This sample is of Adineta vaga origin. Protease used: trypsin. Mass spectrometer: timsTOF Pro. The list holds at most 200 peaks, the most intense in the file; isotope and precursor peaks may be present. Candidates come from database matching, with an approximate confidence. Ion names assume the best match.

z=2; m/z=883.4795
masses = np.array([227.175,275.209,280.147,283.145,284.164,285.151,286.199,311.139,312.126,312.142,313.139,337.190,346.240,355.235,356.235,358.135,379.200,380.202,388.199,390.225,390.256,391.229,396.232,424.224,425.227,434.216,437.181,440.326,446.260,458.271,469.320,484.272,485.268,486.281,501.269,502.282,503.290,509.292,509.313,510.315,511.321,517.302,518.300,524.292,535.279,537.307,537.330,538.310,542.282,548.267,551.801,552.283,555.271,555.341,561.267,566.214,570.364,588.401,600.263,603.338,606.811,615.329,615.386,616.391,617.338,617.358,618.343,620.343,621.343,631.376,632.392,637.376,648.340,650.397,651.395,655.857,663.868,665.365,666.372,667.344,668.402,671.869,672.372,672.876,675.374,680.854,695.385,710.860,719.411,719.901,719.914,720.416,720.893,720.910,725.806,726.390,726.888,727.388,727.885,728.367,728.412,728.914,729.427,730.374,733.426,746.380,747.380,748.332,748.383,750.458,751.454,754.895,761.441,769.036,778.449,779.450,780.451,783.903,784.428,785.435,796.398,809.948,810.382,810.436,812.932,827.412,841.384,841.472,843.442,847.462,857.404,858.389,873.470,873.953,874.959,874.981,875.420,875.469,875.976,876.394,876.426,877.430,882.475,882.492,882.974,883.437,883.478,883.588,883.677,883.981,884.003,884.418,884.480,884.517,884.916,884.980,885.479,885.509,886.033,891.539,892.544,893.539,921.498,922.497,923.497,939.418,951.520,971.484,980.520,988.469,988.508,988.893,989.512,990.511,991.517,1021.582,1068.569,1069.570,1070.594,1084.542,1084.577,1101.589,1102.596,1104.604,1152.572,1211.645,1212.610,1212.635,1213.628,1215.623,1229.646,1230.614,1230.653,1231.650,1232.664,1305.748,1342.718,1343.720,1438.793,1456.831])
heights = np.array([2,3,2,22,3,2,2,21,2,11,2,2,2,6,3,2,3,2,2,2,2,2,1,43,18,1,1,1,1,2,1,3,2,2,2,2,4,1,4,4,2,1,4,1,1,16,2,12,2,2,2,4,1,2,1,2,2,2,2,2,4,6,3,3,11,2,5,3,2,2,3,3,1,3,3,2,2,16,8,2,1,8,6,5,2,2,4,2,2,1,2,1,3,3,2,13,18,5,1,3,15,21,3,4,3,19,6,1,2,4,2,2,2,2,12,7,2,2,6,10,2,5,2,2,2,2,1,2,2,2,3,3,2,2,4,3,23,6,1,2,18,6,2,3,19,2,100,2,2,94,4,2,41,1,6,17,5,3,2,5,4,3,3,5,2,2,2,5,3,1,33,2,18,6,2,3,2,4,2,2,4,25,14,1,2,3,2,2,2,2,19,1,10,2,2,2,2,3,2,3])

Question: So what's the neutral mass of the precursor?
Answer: Taking the proton mass 1.00728 off the m/z and then multiplying by 2 gives 1764.944 Da.

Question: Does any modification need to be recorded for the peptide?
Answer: None to report.

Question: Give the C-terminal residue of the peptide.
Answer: Lysine, K.

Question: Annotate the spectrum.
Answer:
* 227.175 = int. LI
* 275.209 = y(2)
* 283.145 = a(2)
* 311.139 = b(2)
* 355.235 = int. LIQ
* 358.135 = int. ENN
* 396.232 = a(3)
* 424.224 = b(3)
* 425.227 = b(3) isotope
* 503.290 = y(4)
* 509.313 = a(4)
* 518.300 = int. YLIQ
* 537.307 = b(4)
* 538.310 = b(4) isotope
* 606.811 = y(10)-NH3 2+
* 615.329 = y(10) 2+
* 617.338 = y(5)
* 618.343 = y(5) isotope
* 637.376 = a(5)
* 648.340 = b(5)-NH3
* 665.365 = b(5)
* 666.372 = b(5) isotope
* 671.869 = y(11) 2+
* 672.372 = y(11) 2+ isotope
* 672.876 = y(11) 2+ 2nd isotope
* 719.411 = y(12)-H2O 2+
* 719.901 = y(12)-NH3 2+
* 719.914 = y(12)-H2O 2+ isotope
* 720.416 = y(12)-H2O 2+ 2nd isotope
* 728.367 = y(6)-H2O
* 728.412 = y(12) 2+
* 728.914 = y(12) 2+ isotope
* 746.380 = y(6)
* 747.380 = y(6) isotope
* 748.383 = y(6) 2nd isotope
* 750.458 = a(6)
* 751.454 = a(6) isotope
* 778.449 = b(6)
* 779.450 = b(6) isotope
* 780.451 = b(6) 2nd isotope
* 809.948 = y(13) 2+
* 857.404 = y(7)-H2O
* 858.389 = y(7)-NH3
* 874.959 = precursor-NH3 2+
* 875.420 = y(7)
* 883.478 = precursor 2+
* 883.981 = precursor 2+ isotope
* 884.480 = precursor 2+ 2nd isotope
* 884.980 = precursor 2+ 3rd isotope
* 891.539 = b(7)
* 892.544 = b(7) isotope
* 971.484 = y(8)-NH3
* 988.508 = y(8)
* 989.512 = y(8) isotope
* 990.511 = y(8) 2nd isotope
* 991.517 = y(8) 3rd isotope
* 1084.577 = y(9)-NH3
* 1101.589 = y(9)
* 1102.596 = y(9) isotope
* 1211.645 = y(10)-H2O
* 1212.610 = y(10)-NH3
* 1229.646 = y(10)
* 1230.653 = y(10) isotope
* 1231.650 = y(10) 2nd isotope
* 1232.664 = y(10) 3rd isotope
* 1342.718 = y(11)
* 1343.720 = y(11) isotope
* 1438.793 = y(12)-NH3

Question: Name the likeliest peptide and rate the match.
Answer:
#1 FYLIQLLEENNNKK | firm, 99%

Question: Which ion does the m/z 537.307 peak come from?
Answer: It is b(4) at m/z 537.307: the first 4 residues (FYLI), charge 1+.

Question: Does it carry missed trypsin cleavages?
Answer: 1, after K13.